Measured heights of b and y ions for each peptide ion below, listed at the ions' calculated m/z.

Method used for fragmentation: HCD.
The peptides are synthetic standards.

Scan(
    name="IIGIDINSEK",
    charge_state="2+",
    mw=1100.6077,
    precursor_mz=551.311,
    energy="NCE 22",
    msms=[(227.175, 56, "b2"), (284.197, 9, "b3"), (397.281, 4, "b4"), (477.230, 2, "y4"), (494.769, 12, "y9++"), (512.308, 2, "b5"), (590.314, 3, "y5"), (705.341, 15, "y6"), (818.425, 4, "y7"), (875.447, 100, "y8"), (988.531, 7, "y9")]
)

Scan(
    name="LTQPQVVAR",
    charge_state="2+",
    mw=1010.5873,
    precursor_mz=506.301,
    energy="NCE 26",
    msms=[(175.119, 6, "y1"), (215.139, 11, "b2"), (246.156, 5, "y2"), (335.206, 10, "y6++"), (343.198, 5, "b3"), (345.224, 6, "y3"), (399.235, 9, "y7++"), (449.759, 4, "y8++"), (572.352, 3, "y5"), (669.404, 100, "y6"), (797.463, 18, "y7"), (898.510, 2, "y8")]
)

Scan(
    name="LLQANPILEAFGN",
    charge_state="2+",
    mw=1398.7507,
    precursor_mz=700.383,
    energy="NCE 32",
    msms=[(133.061, 62, "y1"), (190.082, 100, "y2"), (227.175, 15, "b2"), (337.151, 50, "y3"), (355.234, 24, "b3"), (408.188, 17, "y4"), (426.271, 13, "b4"), (537.230, 8, "y5"), (540.314, 27, "b5"), (637.367, 26, "b6"), (650.314, 13, "y6"), (750.451, 29, "b7"), (860.451, 9, "y8"), (863.535, 20, "b8"), (992.578, 16, "b9"), (1063.615, 16, "b10")]
)

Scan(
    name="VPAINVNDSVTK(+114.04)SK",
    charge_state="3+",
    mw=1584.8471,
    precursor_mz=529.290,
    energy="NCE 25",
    msms=[(147.113, 2, "y1"), (197.128, 3, "b2"), (234.145, 10, "y2"), (268.166, 2, "b3"), (289.169, 9, "y4++"), (338.703, 6, "y5++"), (381.250, 4, "b4"), (382.219, 3, "y6++"), (439.733, 2, "y7++"), (476.283, 17, "y3"), (495.293, 17, "b5"), (496.754, 3, "y8++"), (577.330, 100, "y4"), (594.361, 14, "b6"), (603.310, 2, "y10++"), (659.852, 1, "y11++"), (676.399, 26, "y5"), (695.370, 4, "y12++"), (708.404, 6, "b7"), (743.897, 11, "y13++"), (763.431, 12, "y6"), (823.431, 17, "b8"), (878.458, 9, "y7"), (910.463, 17, "b9"), (992.501, 4, "y8"), (1009.531, 3, "b10")]
)

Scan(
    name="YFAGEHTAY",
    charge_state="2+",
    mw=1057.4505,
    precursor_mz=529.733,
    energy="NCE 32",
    msms=[(182.081, 22, "y1"), (253.118, 5, "y2"), (311.139, 45, "b2"), (354.166, 2, "y3"), (382.176, 4, "b3"), (439.198, 1, "b4"), (448.201, 2, "y8++"), (491.225, 27, "y4"), (620.267, 3, "y5"), (677.289, 27, "y6"), (705.299, 3, "b6"), (748.326, 100, "y7"), (806.347, 4, "b7"), (877.384, 15, "b8"), (895.394, 33, "y8")]
)

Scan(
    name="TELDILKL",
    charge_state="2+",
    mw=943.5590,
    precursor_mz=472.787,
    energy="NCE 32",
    msms=[(132.102, 6, "y1"), (231.098, 100, "b2"), (260.197, 62, "y2"), (344.182, 3, "b3"), (373.281, 25, "y3"), (459.209, 17, "b4"), (486.365, 11, "y4"), (572.293, 6, "b5"), (601.392, 29, "y5"), (714.476, 54, "y6"), (843.519, 12, "y7")]
)

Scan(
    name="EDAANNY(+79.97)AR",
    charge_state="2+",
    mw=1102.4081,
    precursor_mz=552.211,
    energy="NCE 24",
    msms=[(175.119, 11, "y1"), (245.077, 15, "b2"), (316.114, 11, "b3"), (394.658, 10, "y6++"), (430.177, 17, "y7++"), (489.186, 12, "y3"), (603.229, 61, "y4"), (717.272, 100, "y5"), (788.309, 38, "y6"), (859.346, 13, "y7")]
)